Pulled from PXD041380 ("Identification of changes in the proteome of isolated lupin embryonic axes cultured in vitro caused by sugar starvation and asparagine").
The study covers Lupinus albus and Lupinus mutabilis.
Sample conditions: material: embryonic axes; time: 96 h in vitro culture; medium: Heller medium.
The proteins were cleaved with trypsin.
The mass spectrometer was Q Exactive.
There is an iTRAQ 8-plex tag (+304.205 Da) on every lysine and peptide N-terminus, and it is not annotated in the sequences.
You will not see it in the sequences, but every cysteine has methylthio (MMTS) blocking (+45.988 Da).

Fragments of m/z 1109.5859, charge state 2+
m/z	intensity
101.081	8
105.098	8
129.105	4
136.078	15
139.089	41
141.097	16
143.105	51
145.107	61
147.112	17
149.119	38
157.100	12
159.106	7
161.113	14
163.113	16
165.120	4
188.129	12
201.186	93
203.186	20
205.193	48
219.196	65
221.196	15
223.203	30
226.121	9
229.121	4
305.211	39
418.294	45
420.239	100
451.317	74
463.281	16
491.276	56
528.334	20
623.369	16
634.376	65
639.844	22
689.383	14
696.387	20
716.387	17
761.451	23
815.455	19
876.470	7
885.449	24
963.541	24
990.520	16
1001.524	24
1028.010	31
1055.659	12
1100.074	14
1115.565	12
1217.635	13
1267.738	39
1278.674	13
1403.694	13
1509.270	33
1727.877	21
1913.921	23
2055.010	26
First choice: DAPQVADNLGGDFYK
Assignment confidence: almost certain, 99%
Theoretical neutral mass: 2217.1527 Da; Observed mass: 2217.157 Da
Peak assignments: {"136.078": "imm Y", "305.211": "whole tag", "420.239": "b1", "451.317": "y1", "463.281": "a2", "491.276": "b2", "716.387": "b4", "761.451": "y3", "815.455": "b5", "876.470": "y4", "990.520": "y6", "1001.524": "b7", "1115.565": "b8", "1217.635": "y8", "1403.694": "y10", "1727.877": "y13"}